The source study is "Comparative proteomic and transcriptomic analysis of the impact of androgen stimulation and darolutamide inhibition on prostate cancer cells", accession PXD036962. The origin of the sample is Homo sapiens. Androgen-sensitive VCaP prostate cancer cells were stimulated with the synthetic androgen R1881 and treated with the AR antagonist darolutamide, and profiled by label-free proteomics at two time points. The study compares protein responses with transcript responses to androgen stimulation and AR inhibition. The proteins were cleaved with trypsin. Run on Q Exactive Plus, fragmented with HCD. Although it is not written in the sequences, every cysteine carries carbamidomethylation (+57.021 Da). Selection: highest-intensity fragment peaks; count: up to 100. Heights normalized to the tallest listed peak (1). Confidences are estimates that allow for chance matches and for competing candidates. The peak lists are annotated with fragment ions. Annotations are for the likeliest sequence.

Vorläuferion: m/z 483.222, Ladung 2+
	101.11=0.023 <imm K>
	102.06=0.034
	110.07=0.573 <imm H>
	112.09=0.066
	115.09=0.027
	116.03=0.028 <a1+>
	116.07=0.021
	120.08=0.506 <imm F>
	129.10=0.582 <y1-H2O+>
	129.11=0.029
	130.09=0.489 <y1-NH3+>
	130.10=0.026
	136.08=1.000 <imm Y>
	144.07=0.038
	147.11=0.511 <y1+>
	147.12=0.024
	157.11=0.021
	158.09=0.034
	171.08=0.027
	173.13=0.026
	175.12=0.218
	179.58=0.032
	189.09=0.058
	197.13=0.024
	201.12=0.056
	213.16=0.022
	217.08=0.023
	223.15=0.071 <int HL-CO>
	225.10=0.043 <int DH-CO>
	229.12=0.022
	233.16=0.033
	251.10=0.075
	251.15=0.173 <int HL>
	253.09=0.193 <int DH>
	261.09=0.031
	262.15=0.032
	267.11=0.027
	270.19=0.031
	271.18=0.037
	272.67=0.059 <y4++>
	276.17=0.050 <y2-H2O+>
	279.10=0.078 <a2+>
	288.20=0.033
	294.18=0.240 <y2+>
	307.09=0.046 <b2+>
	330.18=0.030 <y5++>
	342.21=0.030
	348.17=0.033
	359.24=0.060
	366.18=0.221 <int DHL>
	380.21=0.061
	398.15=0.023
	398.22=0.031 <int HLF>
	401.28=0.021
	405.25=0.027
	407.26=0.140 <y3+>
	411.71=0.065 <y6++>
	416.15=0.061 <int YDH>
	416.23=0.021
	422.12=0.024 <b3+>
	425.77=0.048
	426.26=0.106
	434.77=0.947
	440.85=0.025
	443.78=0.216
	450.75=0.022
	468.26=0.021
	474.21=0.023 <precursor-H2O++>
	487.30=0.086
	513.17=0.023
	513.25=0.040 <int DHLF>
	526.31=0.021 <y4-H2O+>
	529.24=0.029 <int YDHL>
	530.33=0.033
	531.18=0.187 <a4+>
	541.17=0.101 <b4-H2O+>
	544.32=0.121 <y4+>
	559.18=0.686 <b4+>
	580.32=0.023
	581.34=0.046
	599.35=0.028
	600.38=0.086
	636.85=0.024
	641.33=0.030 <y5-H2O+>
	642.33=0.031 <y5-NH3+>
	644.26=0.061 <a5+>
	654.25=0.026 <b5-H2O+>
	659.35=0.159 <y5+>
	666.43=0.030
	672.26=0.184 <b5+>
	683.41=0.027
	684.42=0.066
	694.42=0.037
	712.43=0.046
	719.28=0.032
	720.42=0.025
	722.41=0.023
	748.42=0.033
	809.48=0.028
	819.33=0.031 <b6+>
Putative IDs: {"[Formyl]-DYDHLFK": 0.85}
Mods: formylation on the N-terminus
Elemental formula: C45H60N10O14
Theoretical neutral mass: 964.4290 Da
Cleavages seen: 6 of 6
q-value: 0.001
From protein: Ras-related protein Rab-35 (RAB35, Q15286)
Protein positions: 4-10
Species: Homo sapiens
Order not shown by the fragments: none